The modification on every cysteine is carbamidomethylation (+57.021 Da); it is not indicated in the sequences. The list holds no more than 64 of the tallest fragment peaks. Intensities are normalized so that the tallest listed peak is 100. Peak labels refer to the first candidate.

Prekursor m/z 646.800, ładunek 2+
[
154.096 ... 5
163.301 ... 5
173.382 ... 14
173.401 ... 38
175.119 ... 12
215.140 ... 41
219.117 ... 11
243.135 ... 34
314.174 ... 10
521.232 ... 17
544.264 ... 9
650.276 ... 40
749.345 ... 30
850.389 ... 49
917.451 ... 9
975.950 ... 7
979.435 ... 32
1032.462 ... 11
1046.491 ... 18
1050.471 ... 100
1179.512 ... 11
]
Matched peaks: 175.119 y1+; 215.140 a2+; 243.135 b2+; 314.174 b3+; 521.232 y3+; 544.264 b5+; 650.276 y4+; 749.345 y5+; 850.389 y6+; 979.435 y7+; 1032.462 y8-H2O+; 1050.471 y8+; 1179.512 y9+
Proposed sequence: LEAETVQ(deam)WCR (0.99)
Formula: C55H85N15O19S
Theoretical neutral mass: 1291.5867 Da
Share of listed intensity explained: 79%
Bond coverage: 8 of 9
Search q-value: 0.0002
Protein's organism: Ferrimicrobium acidiphilum
Residues whose order the peaks leave open: W8-C9

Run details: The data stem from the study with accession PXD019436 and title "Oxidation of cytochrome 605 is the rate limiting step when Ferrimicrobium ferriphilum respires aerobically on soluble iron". The sample material stems from Ferrimicrobium acidiphilum DSM 19497. The study asks which respiratory proteins let the acidophilic actinobacterium Ferrimicrobium acidiphilum oxidise extracellular ferrous iron, combining in situ absorbance kinetics on intact cells with genomic and proteomic analysis. For the proteome, a single cell pellet was digested and fractionated offline into 12 fractions, each analysed by LC-MS/MS. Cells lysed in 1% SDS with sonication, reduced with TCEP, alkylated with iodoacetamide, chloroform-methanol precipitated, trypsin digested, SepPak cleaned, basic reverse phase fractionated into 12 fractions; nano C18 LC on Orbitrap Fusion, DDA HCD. The sample: run type: fraction series; strain: DSM 19497; material: cells; fraction: basic reverse phase fraction 05. Digested with trypsin. Fragmentation by HCD; spectra measured on Orbitrap Fusion.